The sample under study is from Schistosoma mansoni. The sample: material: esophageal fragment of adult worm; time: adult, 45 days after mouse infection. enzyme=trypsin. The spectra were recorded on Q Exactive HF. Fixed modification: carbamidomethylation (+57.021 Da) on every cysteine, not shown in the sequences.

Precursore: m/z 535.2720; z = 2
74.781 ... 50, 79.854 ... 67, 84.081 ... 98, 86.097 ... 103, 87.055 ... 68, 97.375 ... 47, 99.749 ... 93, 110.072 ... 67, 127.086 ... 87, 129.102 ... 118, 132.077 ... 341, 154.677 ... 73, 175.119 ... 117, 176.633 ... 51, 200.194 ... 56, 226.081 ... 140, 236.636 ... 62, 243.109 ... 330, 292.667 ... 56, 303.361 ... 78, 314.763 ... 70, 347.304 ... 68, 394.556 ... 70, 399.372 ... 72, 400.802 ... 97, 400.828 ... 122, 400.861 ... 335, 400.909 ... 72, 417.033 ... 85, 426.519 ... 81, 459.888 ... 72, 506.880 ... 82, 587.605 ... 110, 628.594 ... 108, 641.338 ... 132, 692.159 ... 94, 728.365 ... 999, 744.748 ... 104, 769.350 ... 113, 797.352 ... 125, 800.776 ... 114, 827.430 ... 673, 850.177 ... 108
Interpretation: NQVSHELSR [fairly confident, 95%]
Modifications: none
Elemental formula: C43H72N16O16
Calculated mass: 1068.5312 Da
Error: -1.7 ppm
Intensity explained: 44%
Bond coverage: 4 of 8
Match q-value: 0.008
Taxon: Schistosoma mansoni
Explained peaks: y1+ (175.119), y5+ (641.338), y6+ (728.365), y7+ (827.430), b2+ (243.109), b2-NH3+ (226.081), a1+ (87.055), imm. L/I (86.097), imm. H (110.072)